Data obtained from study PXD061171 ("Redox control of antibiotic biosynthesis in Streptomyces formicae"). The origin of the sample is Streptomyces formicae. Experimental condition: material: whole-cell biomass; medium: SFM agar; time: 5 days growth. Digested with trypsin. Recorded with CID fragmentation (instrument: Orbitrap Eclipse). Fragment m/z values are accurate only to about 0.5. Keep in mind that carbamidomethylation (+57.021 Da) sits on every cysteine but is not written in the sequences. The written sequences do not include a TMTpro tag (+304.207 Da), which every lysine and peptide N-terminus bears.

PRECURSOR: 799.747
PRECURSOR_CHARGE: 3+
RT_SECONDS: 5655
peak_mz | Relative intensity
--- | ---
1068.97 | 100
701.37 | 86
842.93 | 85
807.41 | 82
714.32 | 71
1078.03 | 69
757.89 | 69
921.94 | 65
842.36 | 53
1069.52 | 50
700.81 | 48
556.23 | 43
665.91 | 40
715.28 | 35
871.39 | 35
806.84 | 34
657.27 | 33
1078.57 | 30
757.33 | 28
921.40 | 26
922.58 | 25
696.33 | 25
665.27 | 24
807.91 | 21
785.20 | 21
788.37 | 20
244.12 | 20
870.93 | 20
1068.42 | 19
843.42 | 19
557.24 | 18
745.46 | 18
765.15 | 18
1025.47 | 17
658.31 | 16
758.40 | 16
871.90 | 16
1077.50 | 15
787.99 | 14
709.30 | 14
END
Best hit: TFYDNVVDAALVAGTPQSPQ
Probability correct: 90%
Not ruled out: none found
Elemental formula: C101[13C]7H166N24[15N]2O35
Calculated mass: 2396.2184 Da
Backbone bonds with an ion: 8 of 19
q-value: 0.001
Observed mass: 2396.219 Da
Stretches of unproven order: T1-A9, P16-S18, P19-Q20
Marked peaks:
842.93 → b13 2+
807.41 → b12 2+
714.32 → y7
1078.03 → b18 2+
757.89 → b11 2+
921.94 → b15 2+
700.81 → b10 2+
556.23 → y5
715.28 → y7 isotope
871.39 → b14 2+
657.27 → y6
696.33 → y7-H2O
665.27 → b9 2+
785.20 → y8
244.12 → y2
1068.42 → y11 or b18-H2O 2+
557.24 → y5 isotope
1025.47 → b17-H2O 2+ or b17-NH3 2+
658.31 → y6 isotope